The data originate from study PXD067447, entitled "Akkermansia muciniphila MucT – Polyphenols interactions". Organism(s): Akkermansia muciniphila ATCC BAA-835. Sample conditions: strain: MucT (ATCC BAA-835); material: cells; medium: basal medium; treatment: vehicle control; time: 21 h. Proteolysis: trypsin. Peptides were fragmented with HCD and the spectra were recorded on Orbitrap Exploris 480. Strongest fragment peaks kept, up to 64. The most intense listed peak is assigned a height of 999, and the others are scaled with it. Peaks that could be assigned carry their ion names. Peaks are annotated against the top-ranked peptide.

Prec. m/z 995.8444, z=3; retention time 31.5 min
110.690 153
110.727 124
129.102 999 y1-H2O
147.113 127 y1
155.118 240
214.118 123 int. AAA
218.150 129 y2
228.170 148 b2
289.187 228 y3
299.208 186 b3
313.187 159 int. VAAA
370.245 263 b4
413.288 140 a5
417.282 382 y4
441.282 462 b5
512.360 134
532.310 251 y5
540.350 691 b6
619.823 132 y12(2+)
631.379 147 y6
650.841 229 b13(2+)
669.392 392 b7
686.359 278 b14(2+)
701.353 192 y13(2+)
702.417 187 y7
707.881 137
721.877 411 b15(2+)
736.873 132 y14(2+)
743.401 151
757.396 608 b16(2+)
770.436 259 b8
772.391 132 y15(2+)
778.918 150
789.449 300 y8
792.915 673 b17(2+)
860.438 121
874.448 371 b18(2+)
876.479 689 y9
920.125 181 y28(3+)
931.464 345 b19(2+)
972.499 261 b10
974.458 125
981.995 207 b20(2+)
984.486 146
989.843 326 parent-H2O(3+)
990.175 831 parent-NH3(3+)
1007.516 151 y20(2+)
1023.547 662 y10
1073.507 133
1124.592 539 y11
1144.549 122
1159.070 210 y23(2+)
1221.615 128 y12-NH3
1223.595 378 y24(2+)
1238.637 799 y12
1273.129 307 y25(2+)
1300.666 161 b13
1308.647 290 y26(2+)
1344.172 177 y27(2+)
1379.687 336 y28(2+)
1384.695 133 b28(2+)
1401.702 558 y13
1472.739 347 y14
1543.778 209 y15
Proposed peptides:
  KVAAAVETSDKEAAAAAYNTFSSAVDKAAK | confident
Modified residues: none
Molecular formula: C129H209N35O46
Monoisotopic mass: 2984.5091 Da
Precursor error: +0.8 ppm
Share of listed intensity explained: 91%
Cleavages seen: 25 of 29
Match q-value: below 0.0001
Protein match: Small ribosomal subunit protein bS20 (rpsT, B2UM23)
Location: 34-63
Organism: Akkermansia muciniphila
Measured neutral mass: 2984.511 Da